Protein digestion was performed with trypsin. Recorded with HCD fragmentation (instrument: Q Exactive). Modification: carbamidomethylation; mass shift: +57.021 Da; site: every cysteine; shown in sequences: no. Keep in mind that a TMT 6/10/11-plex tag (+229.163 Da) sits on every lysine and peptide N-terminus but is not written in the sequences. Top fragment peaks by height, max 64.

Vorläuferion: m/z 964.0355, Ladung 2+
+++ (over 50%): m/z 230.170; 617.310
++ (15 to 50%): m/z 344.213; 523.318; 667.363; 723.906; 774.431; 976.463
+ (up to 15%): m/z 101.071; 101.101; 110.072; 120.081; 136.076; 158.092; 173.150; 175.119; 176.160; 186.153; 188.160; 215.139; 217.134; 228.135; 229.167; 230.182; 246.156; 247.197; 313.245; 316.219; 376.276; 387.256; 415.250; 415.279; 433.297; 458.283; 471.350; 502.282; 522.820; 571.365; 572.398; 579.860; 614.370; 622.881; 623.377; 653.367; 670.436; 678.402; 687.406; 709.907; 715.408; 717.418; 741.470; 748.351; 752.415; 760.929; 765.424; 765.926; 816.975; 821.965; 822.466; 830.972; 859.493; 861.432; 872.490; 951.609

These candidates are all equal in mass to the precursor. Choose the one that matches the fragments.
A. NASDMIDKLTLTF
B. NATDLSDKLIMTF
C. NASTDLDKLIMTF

A = NASDMIDKLTLTF.

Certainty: 99%
Annotation: 230.170 = cleaved tag; 617.310 = b4; 344.213 = b1; 976.463 = b7; 667.363 = b8^2+; 723.906 = b9^2+; 774.431 = b10^2+; 415.250 = b2; 120.081 = imm F; 748.351 = b5; 765.926 = b10-18^2+ isotope; 951.609 = y6; 765.424 = b10-18^2+; 316.219 = a1; 861.432 = b6; 387.256 = a2; 502.282 = b3; 830.972 = b11^2+; 822.466 = b11-18^2+ isotope; 215.139 = internal-LT; 572.398 = internal-KLT; 872.490 = b12-18^2+; 821.965 = b11-18^2+; 471.350 = internal-KL; 717.418 = internal-MIDK